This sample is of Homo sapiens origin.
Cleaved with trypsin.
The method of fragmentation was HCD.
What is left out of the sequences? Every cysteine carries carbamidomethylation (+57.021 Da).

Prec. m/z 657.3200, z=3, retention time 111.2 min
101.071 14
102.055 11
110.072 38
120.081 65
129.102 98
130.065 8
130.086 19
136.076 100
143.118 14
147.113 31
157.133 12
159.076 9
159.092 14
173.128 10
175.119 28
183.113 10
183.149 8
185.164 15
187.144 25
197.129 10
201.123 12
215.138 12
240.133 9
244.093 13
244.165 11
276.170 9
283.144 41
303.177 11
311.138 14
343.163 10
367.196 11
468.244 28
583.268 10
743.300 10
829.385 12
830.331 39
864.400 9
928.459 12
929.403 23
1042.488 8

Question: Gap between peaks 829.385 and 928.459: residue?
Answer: The gap is 99.074, which matches valine (V), residue mass 99.068.

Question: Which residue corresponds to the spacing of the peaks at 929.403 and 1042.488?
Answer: The observed gap, 113.085, agrees with the residue mass of leucine or isoleucine (L/I), 113.084.

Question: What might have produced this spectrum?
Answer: {"YFFKDQVLVSCDTGYK": 0.99}

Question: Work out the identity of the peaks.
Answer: 101.071 = Q immonium; 120.081 = F immonium; 129.102 = y1-H2O; 130.086 = y1-NH3; 136.076 = Y immonium; 147.113 = y1; 159.076 = int TG; 244.093 = int DQ; 276.170 = int FK; 283.144 = a2; 311.138 = b2; 343.163 = int DQV; 367.196 = y3; 468.244 = y4; 583.268 = y5; 743.300 = y6; 829.385 = b6; 830.331 = y7; 928.459 = b7; 929.403 = y8; 1042.488 = y9

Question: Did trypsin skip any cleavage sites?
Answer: Yes: after K4 (1 in all).

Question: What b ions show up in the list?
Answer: b2, b6 and b7.

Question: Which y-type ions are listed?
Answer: y1, y3, y4, y5, y6, y7, y8 and y9.

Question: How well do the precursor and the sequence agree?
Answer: Against the calculated m/z of 657.3170, the error is +4.6 ppm.